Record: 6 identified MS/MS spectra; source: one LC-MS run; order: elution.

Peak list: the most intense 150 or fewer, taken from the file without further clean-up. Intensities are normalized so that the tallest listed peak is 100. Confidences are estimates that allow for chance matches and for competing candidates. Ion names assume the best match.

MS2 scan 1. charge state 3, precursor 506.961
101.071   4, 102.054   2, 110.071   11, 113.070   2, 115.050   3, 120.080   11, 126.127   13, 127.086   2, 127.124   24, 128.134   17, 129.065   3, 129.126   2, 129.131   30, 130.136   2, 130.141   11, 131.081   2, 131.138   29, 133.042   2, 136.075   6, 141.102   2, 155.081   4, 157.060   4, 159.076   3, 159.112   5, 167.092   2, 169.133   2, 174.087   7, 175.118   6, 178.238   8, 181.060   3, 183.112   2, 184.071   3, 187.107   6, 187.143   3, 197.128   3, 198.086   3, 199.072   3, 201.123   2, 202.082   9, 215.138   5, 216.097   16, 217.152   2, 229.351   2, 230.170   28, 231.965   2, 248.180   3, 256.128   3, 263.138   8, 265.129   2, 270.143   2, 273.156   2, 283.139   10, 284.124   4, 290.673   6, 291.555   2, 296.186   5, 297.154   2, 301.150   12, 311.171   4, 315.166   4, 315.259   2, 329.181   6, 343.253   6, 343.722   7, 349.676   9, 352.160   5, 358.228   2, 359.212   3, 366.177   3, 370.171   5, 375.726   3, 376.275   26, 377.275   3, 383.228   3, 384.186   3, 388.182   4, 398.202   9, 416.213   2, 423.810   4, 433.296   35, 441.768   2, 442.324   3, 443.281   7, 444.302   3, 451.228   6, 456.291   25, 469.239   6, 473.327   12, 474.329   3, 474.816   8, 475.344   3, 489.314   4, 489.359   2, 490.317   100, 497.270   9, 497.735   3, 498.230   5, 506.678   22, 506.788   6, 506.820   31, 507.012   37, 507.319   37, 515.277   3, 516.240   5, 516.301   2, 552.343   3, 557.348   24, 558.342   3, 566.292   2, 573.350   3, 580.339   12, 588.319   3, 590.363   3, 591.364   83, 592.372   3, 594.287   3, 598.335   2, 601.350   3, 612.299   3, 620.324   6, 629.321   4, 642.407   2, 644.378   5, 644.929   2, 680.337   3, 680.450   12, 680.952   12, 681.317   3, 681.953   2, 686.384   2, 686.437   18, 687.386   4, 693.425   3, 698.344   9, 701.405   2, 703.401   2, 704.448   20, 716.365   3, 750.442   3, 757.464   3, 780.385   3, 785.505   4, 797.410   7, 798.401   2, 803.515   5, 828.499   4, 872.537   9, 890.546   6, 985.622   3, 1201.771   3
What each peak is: 376.275 [y(1)], 433.296 [y(2)], 217.152 [y(2)^2], 490.317 [y(3)], 591.364 [y(4)], 296.186 [y(4)^2], 704.448 [y(5)], 803.515 [y(6)], 890.546 [y(7)], 202.082 [b(2)], 301.150 [b(3)], 388.182 [b(4)], 516.240 [b(5)], 629.321 [b(6)], 573.350 [y(4)-H2O], 686.437 [y(5)-H2O], 343.722 [y(5)-H2O^2], 785.505 [y(6)-H2O], 872.537 [y(7)-H2O], 985.622 [y(8)-H2O], 557.348 [y(9)-H2O^2], 601.350 [y(10)-NH3^2], 184.071 [b(2)-H2O], 283.139 [b(3)-H2O], 284.124 [b(3)-NH3], 370.171 [b(4)-H2O], 498.230 [b(5)-H2O], 612.299 [b(6)-NH3], 698.344 [b(7)-H2O], 797.410 [b(8)-H2O], 798.401 [b(8)-NH3], 174.087 [a(2)], 273.156 [a(3)], 115.050 [internal GG], 131.081 [internal TG-CO], 159.076 [internal TG], 159.112 [internal SV-CO], 183.112 [internal IS-H2O], 187.107 [internal SV], 187.143 [internal LT-CO], 197.128 [internal LT-H2O], 198.086 [internal SQ-H2O], 201.123 [internal IS], 215.138 [internal LT], 216.097 [internal SQ], 297.154 [internal VSQ-H2O], 311.171 [internal SQI-H2O], 315.166 [internal VSQ], 329.181 [internal SQI], 416.213 [internal SQIS], 101.071 [immonium Q], 230.170 [tag ion], 126.127 [reporter], 127.124 [reporter], 128.134 [reporter], 129.126 [reporter], 129.131 [reporter], 130.136 [reporter], 130.141 [reporter], 131.138 [reporter], 377.275 [y(1) M+1], 592.372 [y(4) M+1]
Candidates, best first:
1) NSVSQISVLTGGK(tmt) (confidence 99%)
Bonds covered: 11 of 12 | Protein: Actin-related protein 2/3 complex subunit (ARPC1B, A0ABI7WC40) | Observed mass: 1517.861 Da

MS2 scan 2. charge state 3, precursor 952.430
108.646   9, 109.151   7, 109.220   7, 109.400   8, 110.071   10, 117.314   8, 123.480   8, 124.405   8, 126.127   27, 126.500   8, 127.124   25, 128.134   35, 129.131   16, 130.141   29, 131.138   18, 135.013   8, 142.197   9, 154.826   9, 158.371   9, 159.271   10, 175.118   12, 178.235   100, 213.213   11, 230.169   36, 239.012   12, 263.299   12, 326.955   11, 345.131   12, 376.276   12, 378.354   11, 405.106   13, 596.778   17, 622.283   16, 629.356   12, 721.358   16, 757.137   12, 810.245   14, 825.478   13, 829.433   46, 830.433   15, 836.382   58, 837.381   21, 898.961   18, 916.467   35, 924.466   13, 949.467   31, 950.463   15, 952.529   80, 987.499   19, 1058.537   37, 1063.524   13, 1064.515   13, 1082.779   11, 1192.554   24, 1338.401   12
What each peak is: 175.118 [y(1)], 829.433 [y(7)], 916.467 [y(8)], 987.499 [y(9)], 1058.537 [y(10)], 622.283 [b(3)], 721.358 [b(4)], 836.382 [b(5)], 949.467 [b(6)], 1063.524 [b(7)], 1192.554 [b(8)], 405.106 [internal EC(cam)D], 230.169 [tag ion], 126.127 [reporter], 127.124 [reporter], 128.134 [reporter], 129.131 [reporter], 130.141 [reporter], 131.138 [reporter], 830.433 [y(7) M+1], 837.381 [b(5) M+1], 950.463 [b(6) M+1]
Candidates, best first:
1) (tmt)-MTC(cam)VDINEC(cam)DEAEAASPLC(cam)VNAR isolated at M+1 (confidence 99%)
Bonds covered: 11 of 22 | Protein: Latent transforming growth factor beta binding protein 4 (LTBP4, A0ABI8AM63) | Observed mass: 2854.268 Da (M+1 peak)

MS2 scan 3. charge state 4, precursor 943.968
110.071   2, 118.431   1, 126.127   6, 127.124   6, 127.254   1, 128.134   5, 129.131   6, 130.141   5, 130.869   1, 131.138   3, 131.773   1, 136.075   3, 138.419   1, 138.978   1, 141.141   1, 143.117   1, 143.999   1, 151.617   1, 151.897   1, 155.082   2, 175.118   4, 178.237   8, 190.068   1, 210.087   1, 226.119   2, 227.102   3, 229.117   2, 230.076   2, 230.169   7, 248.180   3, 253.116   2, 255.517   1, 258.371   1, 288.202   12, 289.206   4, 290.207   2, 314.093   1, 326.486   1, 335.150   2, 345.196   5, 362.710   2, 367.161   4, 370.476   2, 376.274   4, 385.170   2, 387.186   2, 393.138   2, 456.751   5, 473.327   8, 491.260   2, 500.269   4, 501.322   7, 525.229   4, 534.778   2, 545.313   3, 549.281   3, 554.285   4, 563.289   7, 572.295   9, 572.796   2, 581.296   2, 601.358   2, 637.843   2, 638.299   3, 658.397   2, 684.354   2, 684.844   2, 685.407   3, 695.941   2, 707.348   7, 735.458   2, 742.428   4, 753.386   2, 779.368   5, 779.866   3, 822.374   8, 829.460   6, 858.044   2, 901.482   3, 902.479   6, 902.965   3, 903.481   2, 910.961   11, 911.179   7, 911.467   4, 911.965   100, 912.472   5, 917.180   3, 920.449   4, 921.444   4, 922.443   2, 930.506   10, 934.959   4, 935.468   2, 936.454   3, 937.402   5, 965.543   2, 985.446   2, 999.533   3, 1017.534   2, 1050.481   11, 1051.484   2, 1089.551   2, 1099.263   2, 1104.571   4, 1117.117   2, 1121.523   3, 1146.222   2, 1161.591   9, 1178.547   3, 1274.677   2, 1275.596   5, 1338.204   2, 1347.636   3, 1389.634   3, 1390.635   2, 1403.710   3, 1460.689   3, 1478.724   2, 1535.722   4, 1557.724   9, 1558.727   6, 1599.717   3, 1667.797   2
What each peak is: 175.118 [y(1)], 335.150 [y(2)], 549.281 [y(4)], 707.348 [y(6)], 822.374 [y(7)], 937.402 [y(8)], 1050.481 [y(9)], 1121.523 [y(10)], 1178.547 [y(11)], 1275.596 [y(12)], 638.299 [y(12)^2], 1389.634 [y(14)], 1557.724 [y(16)], 779.368 [y(16)^2], 501.322 [b(3)], 685.407 [b(5)], 742.428 [b(6)], 829.460 [b(7)], 930.506 [b(8)], 1017.534 [b(9)], 1104.571 [b(10)], 1161.591 [b(11)], 1274.677 [b(12)], 1403.710 [b(13)], 1535.722 [y(33)-NH3^2], 999.533 [b(9)-H2O], 473.327 [a(3)], 226.119 [internal PAG], 385.170 [internal PEGT], 387.186 [internal SGLE], 230.169 [tag ion], 126.127 [reporter], 127.124 [reporter], 128.134 [reporter], 129.131 [reporter], 130.141 [reporter], 131.138 [reporter], 779.866 [y(16)^2 M+1], 1051.484 [y(9) M+1], 1390.635 [y(14) M+1], 1558.727 [y(16) M+1]
Candidates, best first:
1) (tmt)-LASPSGSTSSGLEVVAPEGTSAPAGGPGALDDSATIC(cam)R isolated at M+1 (confidence 99%)
Bonds covered: 22 of 37 | Protein: Tripartite motif containing 28 (TRIM28, A0ABI8AP92) | Observed mass: 3771.843 Da (M+1 peak)

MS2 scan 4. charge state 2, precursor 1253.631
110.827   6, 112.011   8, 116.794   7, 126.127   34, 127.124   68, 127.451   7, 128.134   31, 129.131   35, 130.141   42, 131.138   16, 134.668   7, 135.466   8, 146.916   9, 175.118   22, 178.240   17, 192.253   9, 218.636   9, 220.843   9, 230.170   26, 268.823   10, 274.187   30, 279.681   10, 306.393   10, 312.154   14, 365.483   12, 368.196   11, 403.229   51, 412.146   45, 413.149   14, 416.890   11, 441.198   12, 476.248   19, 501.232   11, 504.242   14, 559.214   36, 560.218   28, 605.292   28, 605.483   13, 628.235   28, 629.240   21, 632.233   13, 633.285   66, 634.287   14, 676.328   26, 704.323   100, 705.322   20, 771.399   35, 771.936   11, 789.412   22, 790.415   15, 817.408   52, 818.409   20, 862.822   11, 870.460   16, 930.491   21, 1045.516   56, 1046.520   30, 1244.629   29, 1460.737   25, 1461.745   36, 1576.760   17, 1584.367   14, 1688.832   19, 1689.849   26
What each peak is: 175.118 [y(1)], 274.187 [y(2)], 403.229 [y(3)], 771.399 [y(7)], 870.460 [y(8)], 1460.737 [y(14)], 504.242 [b(3)], 633.285 [b(4)], 704.323 [b(5)], 817.408 [b(6)], 930.491 [b(7)], 1045.516 [b(8)], 501.232 [y(4)-NH3], 476.248 [a(3)], 605.292 [a(4)], 676.328 [a(5)], 789.412 [a(6)], 312.154 [internal PVD], 441.198 [internal PVDE], 230.170 [tag ion], 126.127 [reporter], 127.124 [reporter], 128.134 [reporter], 129.131 [reporter], 130.141 [reporter], 131.138 [reporter], 634.287 [b(4) M+1], 705.322 [b(5) M+1], 790.415 [a(6) M+1], 818.409 [b(6) M+1], 1046.520 [b(8) M+1], 1461.745 [y(14) M+1]
Candidates, best first:
1) (tmt)-GGC(cam)EAILDTGTSLMVGPVDEVR isolated at M+1 (confidence 99%)
Bonds covered: 11 of 21 | Observed mass: 2505.247 Da (M+1 peak)

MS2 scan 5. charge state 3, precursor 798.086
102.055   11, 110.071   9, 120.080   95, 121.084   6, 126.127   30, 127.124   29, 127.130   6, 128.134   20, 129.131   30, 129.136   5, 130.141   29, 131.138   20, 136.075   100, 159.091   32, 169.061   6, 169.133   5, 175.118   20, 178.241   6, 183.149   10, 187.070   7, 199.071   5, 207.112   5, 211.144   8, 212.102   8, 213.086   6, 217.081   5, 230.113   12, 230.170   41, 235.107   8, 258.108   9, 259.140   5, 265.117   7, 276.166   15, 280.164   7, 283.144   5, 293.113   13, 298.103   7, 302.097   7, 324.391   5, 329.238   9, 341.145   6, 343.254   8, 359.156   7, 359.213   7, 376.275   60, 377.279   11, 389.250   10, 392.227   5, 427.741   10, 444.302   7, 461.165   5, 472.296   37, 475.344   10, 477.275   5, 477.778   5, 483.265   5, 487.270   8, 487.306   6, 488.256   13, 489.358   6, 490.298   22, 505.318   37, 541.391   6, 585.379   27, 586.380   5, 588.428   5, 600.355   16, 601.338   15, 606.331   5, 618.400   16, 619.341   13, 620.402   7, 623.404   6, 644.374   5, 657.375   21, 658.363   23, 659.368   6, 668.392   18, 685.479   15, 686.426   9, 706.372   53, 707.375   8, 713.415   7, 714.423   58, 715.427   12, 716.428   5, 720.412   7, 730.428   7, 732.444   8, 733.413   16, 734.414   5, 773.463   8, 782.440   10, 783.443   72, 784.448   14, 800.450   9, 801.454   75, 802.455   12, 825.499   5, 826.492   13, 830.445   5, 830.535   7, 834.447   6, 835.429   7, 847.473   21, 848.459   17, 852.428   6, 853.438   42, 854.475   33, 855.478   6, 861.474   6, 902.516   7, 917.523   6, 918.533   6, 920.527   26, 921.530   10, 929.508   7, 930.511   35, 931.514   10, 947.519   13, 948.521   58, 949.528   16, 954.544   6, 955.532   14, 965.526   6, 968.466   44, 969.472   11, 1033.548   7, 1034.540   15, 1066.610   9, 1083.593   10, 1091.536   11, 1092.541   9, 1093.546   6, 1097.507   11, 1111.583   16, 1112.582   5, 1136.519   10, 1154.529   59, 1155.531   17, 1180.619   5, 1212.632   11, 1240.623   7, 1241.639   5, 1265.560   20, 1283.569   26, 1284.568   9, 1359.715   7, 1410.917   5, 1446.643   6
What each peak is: 376.275 [y(1)], 505.318 [y(2)], 618.400 [y(3)], 732.444 [y(4)], 847.473 [y(5)], 1033.548 [y(6)], 1180.619 [y(7)], 359.213 [b(1)], 488.256 [b(2)], 601.338 [b(3)], 658.363 [b(4)], 854.475 [b(6)], 955.532 [b(7)], 1083.593 [b(8)], 1212.632 [b(9)], 1359.715 [b(10)], 487.306 [y(2)-H2O], 830.445 [y(5)-NH3], 826.492 [a(6)], 341.145 [internal TQE-H2O], 359.156 [internal TQE], 102.055 [immonium E], 120.080 [immonium F], 159.091 [immonium W], 230.170 [tag ion], 126.127 [reporter], 127.124 [reporter], 127.130 [reporter], 128.134 [reporter], 129.131 [reporter], 129.136 [reporter], 130.141 [reporter], 131.138 [reporter], 121.084 [immonium F M+1], 377.279 [y(1) M+1], 659.368 [b(4) M+1], 855.478 [b(6) M+1]
Candidates, best first:
1) (tmt)-EQ(deam)IGPVTQEFWDNLEK(tmt) (confidence 98%)
Bonds covered: 14 of 15 | Observed mass: 2391.236 Da

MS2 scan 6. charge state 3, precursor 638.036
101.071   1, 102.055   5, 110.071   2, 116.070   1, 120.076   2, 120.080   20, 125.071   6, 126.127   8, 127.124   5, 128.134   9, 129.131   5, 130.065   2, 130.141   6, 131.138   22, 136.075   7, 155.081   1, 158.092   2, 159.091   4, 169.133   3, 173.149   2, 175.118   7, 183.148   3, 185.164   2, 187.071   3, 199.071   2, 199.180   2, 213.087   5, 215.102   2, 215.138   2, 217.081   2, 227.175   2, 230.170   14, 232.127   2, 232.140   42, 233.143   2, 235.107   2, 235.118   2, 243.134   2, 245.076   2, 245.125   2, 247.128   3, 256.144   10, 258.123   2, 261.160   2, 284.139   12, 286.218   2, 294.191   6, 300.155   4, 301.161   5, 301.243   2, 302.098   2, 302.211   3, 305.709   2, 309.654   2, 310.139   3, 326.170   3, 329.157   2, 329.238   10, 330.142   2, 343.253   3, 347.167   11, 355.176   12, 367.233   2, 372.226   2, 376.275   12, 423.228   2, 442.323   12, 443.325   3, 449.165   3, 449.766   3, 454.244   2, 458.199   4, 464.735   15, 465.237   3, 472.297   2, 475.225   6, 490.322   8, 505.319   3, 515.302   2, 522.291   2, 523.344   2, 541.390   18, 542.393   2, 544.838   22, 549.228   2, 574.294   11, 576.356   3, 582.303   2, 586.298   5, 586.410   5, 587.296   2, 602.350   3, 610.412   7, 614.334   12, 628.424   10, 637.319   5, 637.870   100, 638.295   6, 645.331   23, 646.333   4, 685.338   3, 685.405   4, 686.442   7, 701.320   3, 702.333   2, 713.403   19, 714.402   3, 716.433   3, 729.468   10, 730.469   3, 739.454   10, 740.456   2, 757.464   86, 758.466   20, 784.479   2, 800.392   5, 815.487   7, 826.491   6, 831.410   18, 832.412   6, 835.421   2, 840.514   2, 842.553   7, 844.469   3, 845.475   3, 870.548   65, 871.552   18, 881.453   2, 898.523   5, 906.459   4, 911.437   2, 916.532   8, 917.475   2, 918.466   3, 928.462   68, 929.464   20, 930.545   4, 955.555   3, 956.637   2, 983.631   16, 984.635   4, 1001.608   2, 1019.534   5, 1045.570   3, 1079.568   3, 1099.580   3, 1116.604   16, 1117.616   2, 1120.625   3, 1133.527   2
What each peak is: 175.118 [y(1)], 232.140 [y(2)], 347.167 [y(3)], 475.225 [y(4)], 574.294 [y(5)], 645.331 [y(6)], 831.410 [y(7)], 928.462 [y(8)], 464.735 [y(8)^2], 329.238 [b(1)], 442.323 [b(2)], 541.390 [b(3)], 628.424 [b(4)], 757.464 [b(5)], 870.548 [b(6)], 983.631 [b(7)], 158.092 [y(1)-NH3], 329.157 [y(3)-H2O], 330.142 [y(3)-NH3], 458.199 [y(4)-NH3], 911.437 [y(8)-NH3], 610.412 [b(4)-H2O], 739.454 [b(5)-H2O], 301.243 [a(1)], 729.468 [a(5)], 842.553 [a(6)], 199.071 [internal SE-H2O], 199.180 [internal LI-CO], 215.138 [internal EL-CO], 217.081 [internal SE], 227.175 [internal LI], 243.134 [internal EL], 256.144 [internal PW-CO], 258.123 [internal WA], 284.139 [internal PW], 355.176 [internal PWA], 454.244 [internal PWAV], 582.303 [internal PWAVQ], 101.071 [immonium Q], 102.055 [immonium E], 159.091 [immonium W], 230.170 [tag ion], 126.127 [reporter], 127.124 [reporter], 128.134 [reporter], 129.131 [reporter], 130.141 [reporter], 131.138 [reporter], 233.143 [y(2) M+1], 443.325 [b(2) M+1], 465.237 [y(8)^2 M+1], 542.393 [b(3) M+1], 646.333 [y(6) M+1], 730.469 [a(5) M+1], 740.456 [b(5)-H2O M+1], 758.466 [b(5) M+1], 832.412 [y(7) M+1], 871.552 [b(6) M+1], 929.464 [y(8) M+1], 984.635 [b(7) M+1]
Candidates, best first:
1) (tmt)-VLVSELIPWAVQN(deam)GR isolated at M+1 (confidence 90%)
Bonds covered: 14 of 14 | Protein: Ubiquinone biosynthesis protein COQ4 homolog, mitochondrial (COQ4, A0ABI7YN99) | Observed mass: 1911.086 Da (M+1 peak)

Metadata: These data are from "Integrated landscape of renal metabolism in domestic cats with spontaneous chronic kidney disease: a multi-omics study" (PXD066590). The specimen is from Felis catus. The study profiles metabolic reprogramming in the kidneys of domestic cats with spontaneous chronic kidney disease, comparing healthy controls, early-stage (IRIS 1/2) and late-stage (IRIS 3/4) CKD. Renal cortex and medulla proteomes were measured with TMT 6-plex multiplexing, with pooled reference channels in every set, alongside serum metabolomics and tissue RNA-seq. Protease: trypsin. What were the spectra measured on? Orbitrap Fusion Lumos.